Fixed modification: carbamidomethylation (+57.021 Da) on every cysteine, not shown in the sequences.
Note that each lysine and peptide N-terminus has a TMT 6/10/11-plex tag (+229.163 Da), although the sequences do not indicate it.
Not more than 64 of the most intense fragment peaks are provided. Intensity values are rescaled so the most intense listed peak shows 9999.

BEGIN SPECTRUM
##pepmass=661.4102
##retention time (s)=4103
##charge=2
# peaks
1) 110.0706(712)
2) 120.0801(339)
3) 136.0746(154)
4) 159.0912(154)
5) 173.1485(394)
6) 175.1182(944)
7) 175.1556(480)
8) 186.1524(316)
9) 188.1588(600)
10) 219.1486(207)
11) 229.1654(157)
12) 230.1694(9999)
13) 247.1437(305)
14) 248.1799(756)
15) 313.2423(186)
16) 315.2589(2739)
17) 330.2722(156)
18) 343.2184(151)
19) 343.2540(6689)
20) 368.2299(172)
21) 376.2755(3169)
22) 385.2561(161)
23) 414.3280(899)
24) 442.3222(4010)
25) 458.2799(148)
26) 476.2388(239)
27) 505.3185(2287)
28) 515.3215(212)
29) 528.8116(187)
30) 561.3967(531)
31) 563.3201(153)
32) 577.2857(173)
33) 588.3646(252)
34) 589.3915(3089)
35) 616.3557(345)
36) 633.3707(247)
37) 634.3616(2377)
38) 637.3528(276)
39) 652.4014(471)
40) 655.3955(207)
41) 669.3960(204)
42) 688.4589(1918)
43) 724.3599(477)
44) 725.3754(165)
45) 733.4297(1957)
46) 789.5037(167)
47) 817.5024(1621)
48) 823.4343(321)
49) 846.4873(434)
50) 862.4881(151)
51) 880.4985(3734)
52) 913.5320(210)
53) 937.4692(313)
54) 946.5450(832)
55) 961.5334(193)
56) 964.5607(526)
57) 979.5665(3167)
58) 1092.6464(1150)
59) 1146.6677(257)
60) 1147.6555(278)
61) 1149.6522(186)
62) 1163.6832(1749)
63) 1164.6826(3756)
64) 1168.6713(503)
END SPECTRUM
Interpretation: LVFVEEK
Probability correct: 99%
Modified residues: only the fixed ones
Monoisotopic mass: 1320.8059 Da
Cleavages seen: 6 of 6
Protein match: Sentrin-specific protease 8 (Senp8, Q9D2Z4)
Residues: 147-153
Protein's organism: Mus musculus
Identified fragments: 120.0801 (imm(F)); 219.1486 (int VF-CO); 230.1694 (intact tag); 247.1437 (int VF); 315.2589 (a1+); 343.2540 (b1+); 376.2755 (y1+); 414.3280 (a2+); 442.3222 (b2+); 505.3185 (y2+); 561.3967 (a3+); 589.3915 (b3+); 616.3557 (y3-H2O+); 634.3616 (y3+); 652.4014 (parent-H2O++); 688.4589 (b4+); 733.4297 (y4+); 789.5037 (a5+); 817.5024 (b5+); 862.4881 (y5-H2O+); 880.4985 (y5+); 946.5450 (b6+); 979.5665 (y6+)

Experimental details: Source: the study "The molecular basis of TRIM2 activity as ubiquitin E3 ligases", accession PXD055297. The study covers Homo sapiens and Mus musculus. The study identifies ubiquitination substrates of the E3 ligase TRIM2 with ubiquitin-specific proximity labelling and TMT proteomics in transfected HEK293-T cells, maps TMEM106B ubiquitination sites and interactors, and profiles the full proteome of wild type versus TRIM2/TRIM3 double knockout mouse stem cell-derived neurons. Conditions of this sample: method: TMT isobaric labelling, high pH reversed-phase fractionation, nanoLC-MS/MS DDA; fraction: fraction 3. The proteins underwent trypsin digestion. MS/MS fragmentation: HCD.